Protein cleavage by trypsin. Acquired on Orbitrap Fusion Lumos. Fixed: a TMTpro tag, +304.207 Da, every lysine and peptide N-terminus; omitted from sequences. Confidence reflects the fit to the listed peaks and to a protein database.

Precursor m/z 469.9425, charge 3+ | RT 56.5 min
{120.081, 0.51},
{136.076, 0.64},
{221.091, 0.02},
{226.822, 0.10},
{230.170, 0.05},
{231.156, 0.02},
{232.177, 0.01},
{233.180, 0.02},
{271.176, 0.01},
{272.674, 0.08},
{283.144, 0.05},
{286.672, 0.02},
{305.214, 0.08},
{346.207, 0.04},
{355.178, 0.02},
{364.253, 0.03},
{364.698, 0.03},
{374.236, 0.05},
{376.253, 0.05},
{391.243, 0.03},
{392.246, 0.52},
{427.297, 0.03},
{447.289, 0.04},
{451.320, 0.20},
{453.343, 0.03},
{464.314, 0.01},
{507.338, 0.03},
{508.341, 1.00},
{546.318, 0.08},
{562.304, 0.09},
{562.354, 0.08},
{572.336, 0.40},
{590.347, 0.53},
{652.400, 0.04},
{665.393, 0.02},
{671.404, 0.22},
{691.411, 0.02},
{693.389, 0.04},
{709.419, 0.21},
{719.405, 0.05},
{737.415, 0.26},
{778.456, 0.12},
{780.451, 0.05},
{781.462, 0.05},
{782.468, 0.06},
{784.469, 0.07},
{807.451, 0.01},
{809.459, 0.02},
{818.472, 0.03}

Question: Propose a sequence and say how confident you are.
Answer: SPTFYGK - firm, 98%

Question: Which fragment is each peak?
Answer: [(451.320, "y1"), (508.341, "y2"), (671.404, "y3"), (818.472, "y4"), (392.246, "b1"), (590.347, "b3"), (737.415, "b4"), (572.336, "b3-H2O"), (719.405, "b4-H2O"), (364.253, "a1"), (562.354, "a3"), (709.419, "a4"), (221.091, "int YG"), (120.081, "immonium F"), (136.076, "immonium Y"), (305.214, "intact tag")]

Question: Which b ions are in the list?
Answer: b1, b3 and b4.

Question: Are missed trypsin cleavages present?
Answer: Count: 0.

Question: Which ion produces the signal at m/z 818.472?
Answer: Peak m/z 818.472 -> y4: the last 4 residues (FYGK), charge 1+.